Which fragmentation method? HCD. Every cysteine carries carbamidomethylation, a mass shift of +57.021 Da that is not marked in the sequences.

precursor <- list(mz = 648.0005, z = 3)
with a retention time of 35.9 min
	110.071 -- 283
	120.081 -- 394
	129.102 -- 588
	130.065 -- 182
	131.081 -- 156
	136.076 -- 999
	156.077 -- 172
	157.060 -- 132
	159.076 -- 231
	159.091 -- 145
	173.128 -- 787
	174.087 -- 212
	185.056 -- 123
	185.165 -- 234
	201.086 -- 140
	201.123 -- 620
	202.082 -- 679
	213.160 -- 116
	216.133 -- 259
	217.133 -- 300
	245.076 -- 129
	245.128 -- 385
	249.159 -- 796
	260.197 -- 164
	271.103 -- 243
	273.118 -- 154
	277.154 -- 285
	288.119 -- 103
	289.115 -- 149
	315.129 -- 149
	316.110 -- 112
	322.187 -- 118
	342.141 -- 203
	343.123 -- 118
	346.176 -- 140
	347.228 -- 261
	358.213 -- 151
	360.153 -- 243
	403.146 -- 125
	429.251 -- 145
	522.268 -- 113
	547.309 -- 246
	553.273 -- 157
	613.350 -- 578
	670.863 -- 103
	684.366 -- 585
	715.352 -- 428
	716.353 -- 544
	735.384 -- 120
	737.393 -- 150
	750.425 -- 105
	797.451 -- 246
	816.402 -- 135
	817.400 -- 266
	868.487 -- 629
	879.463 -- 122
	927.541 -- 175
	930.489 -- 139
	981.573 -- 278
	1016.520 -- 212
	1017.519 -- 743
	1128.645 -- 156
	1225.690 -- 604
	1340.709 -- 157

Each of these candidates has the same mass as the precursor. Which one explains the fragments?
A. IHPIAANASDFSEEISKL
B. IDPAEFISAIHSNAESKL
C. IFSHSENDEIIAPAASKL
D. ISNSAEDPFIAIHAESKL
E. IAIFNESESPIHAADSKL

Option D. The matched b and y ions number 2 for A, 3 for B, 2 for C, 14 for D and 2 for E.

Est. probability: 99%
Annotation: y2 (260.197), y3 (347.228), y5 (547.309), y6 (684.366), y7 (797.451), y8 (868.487), y9 (981.573), y10 (1128.645), y11 (1225.690), y11^2+ (613.350), y12 (1340.709), y12^2+ (670.863), y13^2+ (735.384), b2 (201.123), a2 (173.128), int(SNS-H2O) (271.103), int(NSA) (273.118), int(SAE) (288.119), int(SNS) (289.115), int(AIH) (322.187), int(PFI) (358.213), int(DPF) (360.153), int(SAED) (403.146), int(PFIA) (429.251), imm H (110.071), imm F (120.081)